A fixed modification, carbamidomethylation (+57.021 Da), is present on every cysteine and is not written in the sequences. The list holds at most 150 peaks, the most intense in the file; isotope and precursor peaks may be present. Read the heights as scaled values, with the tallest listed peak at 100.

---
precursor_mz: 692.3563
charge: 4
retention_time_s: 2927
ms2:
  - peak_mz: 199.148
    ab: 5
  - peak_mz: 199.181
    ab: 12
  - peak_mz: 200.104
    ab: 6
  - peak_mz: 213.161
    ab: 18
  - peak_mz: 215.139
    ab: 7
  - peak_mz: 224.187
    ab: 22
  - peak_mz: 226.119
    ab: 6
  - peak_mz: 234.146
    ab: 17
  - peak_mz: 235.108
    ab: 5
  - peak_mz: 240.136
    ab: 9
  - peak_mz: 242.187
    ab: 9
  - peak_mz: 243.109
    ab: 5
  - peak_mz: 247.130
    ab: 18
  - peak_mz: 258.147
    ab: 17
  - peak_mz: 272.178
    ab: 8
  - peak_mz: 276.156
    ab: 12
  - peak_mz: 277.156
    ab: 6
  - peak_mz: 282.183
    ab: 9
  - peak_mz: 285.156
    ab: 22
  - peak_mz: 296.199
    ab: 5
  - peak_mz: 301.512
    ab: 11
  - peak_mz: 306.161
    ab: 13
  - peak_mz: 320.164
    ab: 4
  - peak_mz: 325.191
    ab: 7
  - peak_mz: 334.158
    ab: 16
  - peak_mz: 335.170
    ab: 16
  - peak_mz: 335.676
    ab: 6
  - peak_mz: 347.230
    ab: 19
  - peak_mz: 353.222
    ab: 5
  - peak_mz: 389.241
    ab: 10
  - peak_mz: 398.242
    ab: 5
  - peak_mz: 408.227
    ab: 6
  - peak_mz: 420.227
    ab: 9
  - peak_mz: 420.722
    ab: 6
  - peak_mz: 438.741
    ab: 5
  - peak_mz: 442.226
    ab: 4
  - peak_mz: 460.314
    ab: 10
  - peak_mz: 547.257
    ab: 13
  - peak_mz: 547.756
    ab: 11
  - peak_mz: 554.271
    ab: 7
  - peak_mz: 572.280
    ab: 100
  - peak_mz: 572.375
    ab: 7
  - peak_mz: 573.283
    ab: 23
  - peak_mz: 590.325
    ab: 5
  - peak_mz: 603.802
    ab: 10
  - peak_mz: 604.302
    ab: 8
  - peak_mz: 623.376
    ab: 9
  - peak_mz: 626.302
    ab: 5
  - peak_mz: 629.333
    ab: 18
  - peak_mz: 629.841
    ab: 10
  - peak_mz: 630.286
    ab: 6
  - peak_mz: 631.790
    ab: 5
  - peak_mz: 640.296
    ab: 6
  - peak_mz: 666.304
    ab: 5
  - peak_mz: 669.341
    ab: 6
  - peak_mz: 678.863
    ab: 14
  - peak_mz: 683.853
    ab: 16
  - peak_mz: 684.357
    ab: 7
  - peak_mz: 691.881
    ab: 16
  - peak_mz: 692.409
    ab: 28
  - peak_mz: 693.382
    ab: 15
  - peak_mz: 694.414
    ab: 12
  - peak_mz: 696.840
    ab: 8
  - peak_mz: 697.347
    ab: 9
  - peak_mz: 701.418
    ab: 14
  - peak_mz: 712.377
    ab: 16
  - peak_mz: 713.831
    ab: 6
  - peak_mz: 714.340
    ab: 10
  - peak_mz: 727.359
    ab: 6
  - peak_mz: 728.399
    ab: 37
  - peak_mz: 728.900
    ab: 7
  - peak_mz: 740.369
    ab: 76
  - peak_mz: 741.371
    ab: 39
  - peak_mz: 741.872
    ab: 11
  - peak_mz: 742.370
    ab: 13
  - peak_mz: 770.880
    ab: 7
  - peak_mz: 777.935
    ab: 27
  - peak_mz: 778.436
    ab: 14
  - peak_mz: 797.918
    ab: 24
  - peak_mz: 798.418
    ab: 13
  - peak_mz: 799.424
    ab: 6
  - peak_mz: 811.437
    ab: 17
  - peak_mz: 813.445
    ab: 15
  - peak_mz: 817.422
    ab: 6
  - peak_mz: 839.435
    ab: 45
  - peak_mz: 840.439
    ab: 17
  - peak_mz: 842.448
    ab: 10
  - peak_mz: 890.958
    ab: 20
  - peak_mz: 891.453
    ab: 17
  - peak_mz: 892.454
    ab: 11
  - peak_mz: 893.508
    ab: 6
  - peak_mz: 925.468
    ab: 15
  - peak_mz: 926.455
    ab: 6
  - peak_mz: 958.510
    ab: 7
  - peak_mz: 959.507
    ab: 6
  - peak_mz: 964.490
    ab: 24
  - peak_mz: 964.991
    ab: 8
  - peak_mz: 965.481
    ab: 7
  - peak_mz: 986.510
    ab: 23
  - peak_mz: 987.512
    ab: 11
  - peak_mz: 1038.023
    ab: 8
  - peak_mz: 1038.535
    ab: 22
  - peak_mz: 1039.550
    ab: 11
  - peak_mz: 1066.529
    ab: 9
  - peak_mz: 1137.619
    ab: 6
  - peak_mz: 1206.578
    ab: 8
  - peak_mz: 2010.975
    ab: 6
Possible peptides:
#1 ARATGDPAVFWLDEGRAHDAQLIEK (strong)
Mods: none
Theoretical neutral mass: 2765.3885 Da
Precursor error: +2.7 ppm
Matched intensity: 42%
Backbone bonds with an ion: 10 of 24
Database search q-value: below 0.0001
Labelled peaks:
m/z 276.16: y2
m/z 389.24: y3
m/z 701.42: y6
m/z 683.85: y12 2+
m/z 797.92: y14 2+
m/z 890.96: y15 2+
m/z 964.49: y16 2+
m/z 572.28: b6
m/z 669.34: b7
m/z 335.17: b7 2+
m/z 740.37: b8
m/z 839.44: b9
m/z 420.23: b9 2+
m/z 986.51: b10
m/z 258.15: y2-H2O
m/z 554.27: b6-H2O
m/z 712.38: a8
m/z 958.51: a10
m/z 573.28: b6 isotope
m/z 684.36: y12 2+ isotope
m/z 741.37: b8 isotope
m/z 742.37: b8 2nd isotope
m/z 798.42: y14 2+ isotope
m/z 840.44: b9 isotope
m/z 891.45: y15 2+ isotope
m/z 959.51: a10 isotope
m/z 964.99: y16 2+ isotope
m/z 987.51: b10 isotope

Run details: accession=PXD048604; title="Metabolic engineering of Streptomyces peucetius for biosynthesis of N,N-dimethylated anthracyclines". The sample derives from Streptomyces peucetius subsp. caesius. Proteins were proteolysed with trypsin. Setup: Q Exactive HF, HCD.